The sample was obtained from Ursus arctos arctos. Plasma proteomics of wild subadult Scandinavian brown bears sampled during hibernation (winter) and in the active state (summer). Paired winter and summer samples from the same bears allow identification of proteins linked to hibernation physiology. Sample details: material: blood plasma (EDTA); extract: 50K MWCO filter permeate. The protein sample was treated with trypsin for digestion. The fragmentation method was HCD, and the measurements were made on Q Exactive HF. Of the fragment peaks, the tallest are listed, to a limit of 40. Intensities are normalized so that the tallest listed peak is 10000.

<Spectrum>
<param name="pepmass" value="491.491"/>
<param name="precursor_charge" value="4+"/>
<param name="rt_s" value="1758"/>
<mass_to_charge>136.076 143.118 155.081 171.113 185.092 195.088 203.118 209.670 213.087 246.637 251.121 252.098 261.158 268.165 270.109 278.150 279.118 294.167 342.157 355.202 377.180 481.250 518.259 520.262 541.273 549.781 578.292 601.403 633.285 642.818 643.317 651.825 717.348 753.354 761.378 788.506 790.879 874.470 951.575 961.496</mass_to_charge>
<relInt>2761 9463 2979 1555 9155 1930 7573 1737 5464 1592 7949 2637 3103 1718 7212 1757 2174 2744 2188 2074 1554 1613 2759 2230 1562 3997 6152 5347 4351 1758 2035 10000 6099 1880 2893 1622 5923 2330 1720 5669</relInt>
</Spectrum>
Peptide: DPGIFMFGHSLKDEQNK (almost certain)
PTMs: none | Formula: C87H131N23O27S | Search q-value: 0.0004 | Precursor neutral mass: 1961.935 Da | Stretches of unproven order: D1-P2, E14-Q15, N16-K17
Identified fragments: 261.16 y2+; 518.26 y4+; 633.29 y5+; 761.38 y6+; 874.47 y7+; 961.50 y8+; 481.25 y8++; 549.78 y9++; 578.29 y10++; 651.83 y11++; 717.35 y12++; 790.88 y13++; 213.09 b2+; 270.11 b3+; 251.12 y4-NH3++; 541.27 y9-NH3++; 642.82 y11-H2O++; 643.32 y11-NH3++; 252.10 b3-H2O+; 185.09 a2+; 143.12 int. GI-CO; 155.08 int. PG; 171.11 int. GI; 195.09 int. GH; 268.17 int. PGI; 279.12 int. FM; 342.16 int. FGH